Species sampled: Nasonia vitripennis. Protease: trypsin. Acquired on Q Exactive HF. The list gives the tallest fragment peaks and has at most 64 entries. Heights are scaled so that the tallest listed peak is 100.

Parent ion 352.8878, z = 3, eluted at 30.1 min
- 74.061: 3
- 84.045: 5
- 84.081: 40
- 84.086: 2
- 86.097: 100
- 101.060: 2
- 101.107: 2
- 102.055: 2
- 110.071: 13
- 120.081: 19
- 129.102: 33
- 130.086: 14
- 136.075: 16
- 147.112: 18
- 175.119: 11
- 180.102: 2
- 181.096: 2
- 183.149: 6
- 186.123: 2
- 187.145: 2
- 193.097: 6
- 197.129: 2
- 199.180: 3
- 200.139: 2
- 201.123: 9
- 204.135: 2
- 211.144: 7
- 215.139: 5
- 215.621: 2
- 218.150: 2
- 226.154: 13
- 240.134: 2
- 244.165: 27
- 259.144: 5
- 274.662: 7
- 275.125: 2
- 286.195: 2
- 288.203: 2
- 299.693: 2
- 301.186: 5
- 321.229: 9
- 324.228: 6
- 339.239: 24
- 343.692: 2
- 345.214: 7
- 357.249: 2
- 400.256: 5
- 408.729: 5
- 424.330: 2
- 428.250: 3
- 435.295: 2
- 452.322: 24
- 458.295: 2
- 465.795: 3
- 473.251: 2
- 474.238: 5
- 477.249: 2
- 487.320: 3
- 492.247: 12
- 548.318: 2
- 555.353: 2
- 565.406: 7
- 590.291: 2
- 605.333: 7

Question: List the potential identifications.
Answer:
* KPLILM[Oxidation]TPK, 0.99

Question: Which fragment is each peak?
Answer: 147.112 [y1], 74.061 [y1^2], 244.165 [y2], 345.214 [y3], 492.247 [y4], 605.333 [y5], 226.154 [b2], 339.239 [b3], 452.322 [b4], 565.406 [b5], 129.102 [y1-H2O], 130.086 [y1-NH3], 428.250 [y4-CH4SO], 474.238 [y4-H2O], 321.229 [b3-H2O], 435.295 [b4-NH3], 218.150 [b4-NH3^2], 101.107 [a1], 424.330 [a4], 183.149 [int(PL-CO)], 211.144 [int(PL)], 324.228 [int(PLI)], 84.081 [imm. K-NH3], 86.097 [imm. L/I]

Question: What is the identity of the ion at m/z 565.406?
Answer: What appears at m/z 565.406 is b5, namely the first 5 residues (KPLIL), charge 1+.

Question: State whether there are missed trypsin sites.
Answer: The peptide contains none.